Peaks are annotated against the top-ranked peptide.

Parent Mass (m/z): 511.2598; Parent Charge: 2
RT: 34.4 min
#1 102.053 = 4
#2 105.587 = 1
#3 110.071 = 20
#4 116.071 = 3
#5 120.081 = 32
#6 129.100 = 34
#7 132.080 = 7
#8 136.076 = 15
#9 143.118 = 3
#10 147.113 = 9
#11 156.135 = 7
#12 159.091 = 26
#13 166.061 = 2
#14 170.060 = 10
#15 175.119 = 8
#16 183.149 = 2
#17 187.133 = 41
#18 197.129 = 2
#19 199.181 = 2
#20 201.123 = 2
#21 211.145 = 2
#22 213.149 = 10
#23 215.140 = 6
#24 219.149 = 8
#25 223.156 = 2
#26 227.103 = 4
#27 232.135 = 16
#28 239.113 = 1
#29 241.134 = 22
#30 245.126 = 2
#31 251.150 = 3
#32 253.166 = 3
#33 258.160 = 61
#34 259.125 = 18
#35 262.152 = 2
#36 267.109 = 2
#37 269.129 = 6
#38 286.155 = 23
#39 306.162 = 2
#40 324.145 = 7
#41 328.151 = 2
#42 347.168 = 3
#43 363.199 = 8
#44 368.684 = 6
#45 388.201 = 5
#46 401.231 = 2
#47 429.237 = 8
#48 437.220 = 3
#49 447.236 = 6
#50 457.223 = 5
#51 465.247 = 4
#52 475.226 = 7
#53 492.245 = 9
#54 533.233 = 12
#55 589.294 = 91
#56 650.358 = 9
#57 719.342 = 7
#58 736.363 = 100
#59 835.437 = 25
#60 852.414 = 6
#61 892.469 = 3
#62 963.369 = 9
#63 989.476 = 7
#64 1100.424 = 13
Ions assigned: y1 = 175.119; y2 = 262.152; y3 = 363.199; y4 = 492.245; y5 = 589.294; y6 = 736.363; y6 2+ = 368.684; y7 = 835.437; b2 = 286.155; y2-NH3 = 245.126; y6-NH3 = 719.342; a2 = 258.160; int. PE = 227.103; int. PET = 328.151; F immonium = 120.081; W immonium = 159.091
Putative IDs:
- WVFPETSR: confident
Chemical formula: C48H68N12O13
Monoisotopic mass: 1020.5029 Da
Error: +2.1 ppm
Bonds covered: 7 of 7
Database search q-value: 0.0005
Order not shown by the fragments: none

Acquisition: The proteins had been digested by trypsin.